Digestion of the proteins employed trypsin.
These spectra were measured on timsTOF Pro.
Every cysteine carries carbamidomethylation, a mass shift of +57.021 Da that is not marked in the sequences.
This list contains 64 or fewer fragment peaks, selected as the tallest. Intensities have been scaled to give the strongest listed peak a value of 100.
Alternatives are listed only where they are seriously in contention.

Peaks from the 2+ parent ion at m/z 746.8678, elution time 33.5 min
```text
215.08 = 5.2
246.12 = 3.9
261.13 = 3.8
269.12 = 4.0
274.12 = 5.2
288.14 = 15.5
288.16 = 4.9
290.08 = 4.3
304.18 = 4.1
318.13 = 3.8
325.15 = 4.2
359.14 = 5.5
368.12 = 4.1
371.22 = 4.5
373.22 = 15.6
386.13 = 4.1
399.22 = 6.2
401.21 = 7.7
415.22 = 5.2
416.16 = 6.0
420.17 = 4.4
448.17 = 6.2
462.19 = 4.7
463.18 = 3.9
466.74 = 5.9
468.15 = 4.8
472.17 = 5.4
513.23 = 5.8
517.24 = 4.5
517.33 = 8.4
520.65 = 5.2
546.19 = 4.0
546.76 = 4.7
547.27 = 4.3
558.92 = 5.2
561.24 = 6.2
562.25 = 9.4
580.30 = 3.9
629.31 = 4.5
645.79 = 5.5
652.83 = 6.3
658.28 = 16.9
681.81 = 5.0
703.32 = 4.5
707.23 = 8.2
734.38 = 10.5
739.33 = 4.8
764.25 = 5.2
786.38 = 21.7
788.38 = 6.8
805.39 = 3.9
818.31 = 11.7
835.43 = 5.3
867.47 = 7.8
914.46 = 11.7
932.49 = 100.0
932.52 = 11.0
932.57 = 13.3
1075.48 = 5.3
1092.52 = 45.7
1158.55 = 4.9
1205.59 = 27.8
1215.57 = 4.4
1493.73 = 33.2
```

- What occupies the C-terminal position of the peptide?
  K = lysine.

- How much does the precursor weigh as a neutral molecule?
  1491.721 Da, obtained as 2 × (m/z − 1.00728).

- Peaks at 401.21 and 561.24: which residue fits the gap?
  The distance between the peaks is 160.03, which fits the residue mass of cysteine (C) with carbamidomethylation, 160.03.

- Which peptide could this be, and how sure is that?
  MGVLCPTGCELKK
Estimated probability: 99%

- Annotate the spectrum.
  m/z 932.49: y8
m/z 1092.52: y9
m/z 1205.59: y10
m/z 373.22: a4
m/z 288.14: b3
m/z 914.46: y8-H2O
m/z 734.38: y6
m/z 517.33: y4
m/z 401.21: b4
m/z 652.83: y11++
m/z 561.24: b5
m/z 416.16: internal CPTG
m/z 466.74: y8++
m/z 835.43: y7
m/z 1075.48: y9-NH3
m/z 274.12: internal LC
m/z 546.76: y9++